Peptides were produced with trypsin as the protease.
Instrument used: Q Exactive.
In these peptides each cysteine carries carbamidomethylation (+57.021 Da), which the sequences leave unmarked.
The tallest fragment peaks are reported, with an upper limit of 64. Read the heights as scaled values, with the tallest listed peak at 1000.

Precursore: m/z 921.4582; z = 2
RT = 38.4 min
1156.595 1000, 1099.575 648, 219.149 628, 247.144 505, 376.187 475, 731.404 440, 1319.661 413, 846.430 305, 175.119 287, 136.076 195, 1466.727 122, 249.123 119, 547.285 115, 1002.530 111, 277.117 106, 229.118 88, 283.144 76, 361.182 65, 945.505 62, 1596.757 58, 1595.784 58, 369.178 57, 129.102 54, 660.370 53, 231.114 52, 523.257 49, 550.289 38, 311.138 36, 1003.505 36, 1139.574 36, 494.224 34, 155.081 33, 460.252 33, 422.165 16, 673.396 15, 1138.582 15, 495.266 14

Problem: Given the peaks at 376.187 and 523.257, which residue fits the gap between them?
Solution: The step is 147.070; phenylalanine (F) has residue mass 147.068 and matches it.

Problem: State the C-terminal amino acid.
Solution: Arginine (R).

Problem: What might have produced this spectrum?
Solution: FVEFYGPGVDALSVADR
Reliability: very strong

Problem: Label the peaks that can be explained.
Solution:
imm Y	136.076
int. GP	155.081
y1	175.119
a2	219.149
int. VE	229.118
b2	247.144
int. EF-CO	249.123
int. EF	277.117
int. FY-CO	283.144
int. FY	311.138
y3	361.182
int. PGVD	369.178
b3	376.187
y4	460.252
b4	523.257
y5	547.285
y11++	550.289
y6	660.370
y7	731.404
y8	846.430
y9	945.505
y10	1002.530
y11	1099.575
y12-H2O	1138.582
y12-NH3	1139.574
y12	1156.595
y13	1319.661
y14	1466.727
y15	1595.784